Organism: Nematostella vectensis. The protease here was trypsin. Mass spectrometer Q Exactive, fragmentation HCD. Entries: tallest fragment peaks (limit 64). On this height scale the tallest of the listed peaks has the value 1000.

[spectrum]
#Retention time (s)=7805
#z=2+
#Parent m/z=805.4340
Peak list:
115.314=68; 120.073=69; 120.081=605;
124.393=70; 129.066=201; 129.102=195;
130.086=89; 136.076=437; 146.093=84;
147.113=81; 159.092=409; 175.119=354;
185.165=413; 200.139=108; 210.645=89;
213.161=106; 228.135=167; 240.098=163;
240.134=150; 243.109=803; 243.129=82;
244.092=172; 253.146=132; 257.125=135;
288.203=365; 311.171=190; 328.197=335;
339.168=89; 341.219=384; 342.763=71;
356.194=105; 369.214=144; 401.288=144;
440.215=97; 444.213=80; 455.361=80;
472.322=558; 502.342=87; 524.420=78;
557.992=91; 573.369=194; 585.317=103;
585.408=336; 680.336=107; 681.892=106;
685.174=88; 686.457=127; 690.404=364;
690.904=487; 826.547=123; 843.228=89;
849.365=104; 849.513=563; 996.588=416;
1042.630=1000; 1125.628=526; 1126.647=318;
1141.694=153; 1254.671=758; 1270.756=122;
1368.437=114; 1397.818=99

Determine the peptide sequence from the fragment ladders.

Since the precursor at m/z 805.4340 has charge 2+, its neutral mass is 1608.853 Da.

y-ion series, C-terminus onward, starting at 19.018 (water plus a proton):
y1 175.119: +156.101 = R
y2 288.203: +113.084 = L/I
y3 401.288: +113.085 = L/I
y5 573.369: +172.081 = a gap consistent with A + T
y6 686.457: +113.088 = L/I
y7 849.513: +163.056 = Y
y8 996.588: +147.075 = F
y9 1125.628: +129.040 = E
y10 1254.671: +129.043 = E
Gap between the last y ion and the whole peptide (MH+): 355.19 = a stretch of undetermined residues

b-ion ladder, read starting at the N-terminus, from a single proton (1.007):
b ion 129.066: +128.059 = a gap consistent with Q, or A + G
b ion 243.109: +114.043 = N
b ion 356.194: +113.085 = L/I

These singly charged ions give only part of the sequence: {128.059}NLEEFYL{172.081}LLR. Read L as L or I.

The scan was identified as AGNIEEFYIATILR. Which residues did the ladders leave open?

Gap 128.059 -> AG (128.059)
Gap 172.081 -> AT (172.085)
Peptide mass: 1608.851 Da (calculated).

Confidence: high
Peak labels: imm. F (120.081) | b2 (129.066) | imm. Y (136.076) | y1 (175.119) | int. NI-CO (200.139) | int. NI (228.135) | b3 (243.109) | y2 (288.203) | a4 (328.197) | b4-NH3 (339.168) | b4 (356.194) | y3 (401.288) | y5 (573.369) | y6 (686.457) | y7 (849.513) | y8 (996.588) | y9 (1125.628) | y10 (1254.671)